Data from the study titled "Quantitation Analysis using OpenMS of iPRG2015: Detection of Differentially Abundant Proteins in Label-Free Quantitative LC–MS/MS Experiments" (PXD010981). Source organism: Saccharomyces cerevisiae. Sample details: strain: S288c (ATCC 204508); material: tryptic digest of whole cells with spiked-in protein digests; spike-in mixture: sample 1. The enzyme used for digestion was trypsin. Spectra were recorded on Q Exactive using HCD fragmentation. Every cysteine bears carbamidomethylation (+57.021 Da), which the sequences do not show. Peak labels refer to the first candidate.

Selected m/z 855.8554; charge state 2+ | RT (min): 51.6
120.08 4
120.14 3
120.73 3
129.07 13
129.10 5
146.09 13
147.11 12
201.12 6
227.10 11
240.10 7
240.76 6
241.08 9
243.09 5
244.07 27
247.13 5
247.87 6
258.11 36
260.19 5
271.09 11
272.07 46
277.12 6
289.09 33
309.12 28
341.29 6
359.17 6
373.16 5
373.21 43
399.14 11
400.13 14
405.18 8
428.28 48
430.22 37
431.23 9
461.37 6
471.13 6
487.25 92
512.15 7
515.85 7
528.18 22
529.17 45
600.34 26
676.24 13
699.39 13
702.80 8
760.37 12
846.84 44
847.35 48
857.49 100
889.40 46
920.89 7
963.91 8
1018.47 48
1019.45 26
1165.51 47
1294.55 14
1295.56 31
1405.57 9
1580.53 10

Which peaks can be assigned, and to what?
{"120.08": "immonium F", "129.10": "y1-H2O", "147.11": "y1", "227.10": "internal PE", "240.10": "internal QE-H2O", "258.11": "internal QE", "271.09": "b2-H2O", "272.07": "b2-NH3", "277.12": "internal EF", "289.09": "b2", "373.21": "y3", "399.14": "b3-H2O", "400.13": "b3-NH3", "405.18": "internal QEF", "430.22": "y4", "487.25": "y5", "528.18": "b4-H2O", "529.17": "b4-NH3", "600.34": "y6", "676.24": "b5-NH3", "702.80": "y12-H2O(2+)", "760.37": "y7", "847.35": "precursor-NH3(2+)", "889.40": "y8", "1018.47": "y9", "1165.51": "y10", "1294.55": "y11", "1405.57": "y12-NH3"}

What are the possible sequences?
QCQEFEECIGGPEK (prob. 99%)

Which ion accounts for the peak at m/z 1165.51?
mz=1165.51; ion=y10; description=the last 10 residues (FEECIGGPEK), charge 1+

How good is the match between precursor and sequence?
The calculated m/z is 855.8585, so the error is -3.7 ppm.